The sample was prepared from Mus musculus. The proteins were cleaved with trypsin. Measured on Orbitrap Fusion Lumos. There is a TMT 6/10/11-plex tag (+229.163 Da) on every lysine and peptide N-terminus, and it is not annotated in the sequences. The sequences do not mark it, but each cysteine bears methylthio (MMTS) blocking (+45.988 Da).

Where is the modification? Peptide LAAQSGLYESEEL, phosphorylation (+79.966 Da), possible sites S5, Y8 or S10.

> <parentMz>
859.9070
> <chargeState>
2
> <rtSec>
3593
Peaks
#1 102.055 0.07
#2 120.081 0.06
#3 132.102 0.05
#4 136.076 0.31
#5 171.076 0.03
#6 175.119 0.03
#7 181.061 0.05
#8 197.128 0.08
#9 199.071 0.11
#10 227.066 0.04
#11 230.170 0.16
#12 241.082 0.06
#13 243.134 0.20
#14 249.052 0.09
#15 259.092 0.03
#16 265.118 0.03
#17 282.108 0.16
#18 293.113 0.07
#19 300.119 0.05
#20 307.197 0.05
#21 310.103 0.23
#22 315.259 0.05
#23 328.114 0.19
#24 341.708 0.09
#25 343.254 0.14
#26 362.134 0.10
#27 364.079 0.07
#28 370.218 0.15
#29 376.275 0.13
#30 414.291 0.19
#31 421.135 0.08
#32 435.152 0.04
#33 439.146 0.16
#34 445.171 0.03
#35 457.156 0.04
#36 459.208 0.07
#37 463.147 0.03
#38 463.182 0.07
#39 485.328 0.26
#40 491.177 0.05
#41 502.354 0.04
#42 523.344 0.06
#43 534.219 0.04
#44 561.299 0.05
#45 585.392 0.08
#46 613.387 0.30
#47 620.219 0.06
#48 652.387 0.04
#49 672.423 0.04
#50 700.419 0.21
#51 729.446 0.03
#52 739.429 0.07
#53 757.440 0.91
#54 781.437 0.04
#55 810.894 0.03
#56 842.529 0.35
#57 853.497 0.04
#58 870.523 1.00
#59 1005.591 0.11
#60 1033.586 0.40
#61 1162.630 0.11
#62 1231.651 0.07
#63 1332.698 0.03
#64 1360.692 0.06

It sits on S10: LAAQSGLYES[Phospho]EEL. The site that agrees with b8 at 1033.586 and b9 at 1162.630 is S10 and not Y8. S10 fits b6 at 757.440, b7 at 870.523 and b8 at 1033.586; the alternative, S5, fails to.

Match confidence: 99%
Fragment annotation: Imm-E at 102.055 | y1 at 132.102 | Imm-Y at 136.076 | whole tag at 230.170 | internal EE-H2O at 241.082 | y2-H2O at 243.134 | internal EE at 259.092 | internal YE-CO at 265.118 | internal YE at 293.113 | a1 at 315.259 | b1 at 343.254 | b2 at 414.291 | y4-H3PO4 at 459.208 | b3 at 485.328 | a4 at 585.392 | b4 at 613.387 | a5 at 672.423 | b5 at 700.419 | a6 at 729.446 | b6-H2O at 739.429 | b6 at 757.440 | a7 at 842.529 | b7-NH3 at 853.497 | b7 at 870.523 | a8 at 1005.591 | b8 at 1033.586 | b9 at 1162.630 | b10-H3PO4 at 1231.651 | b11-H3PO4 at 1360.692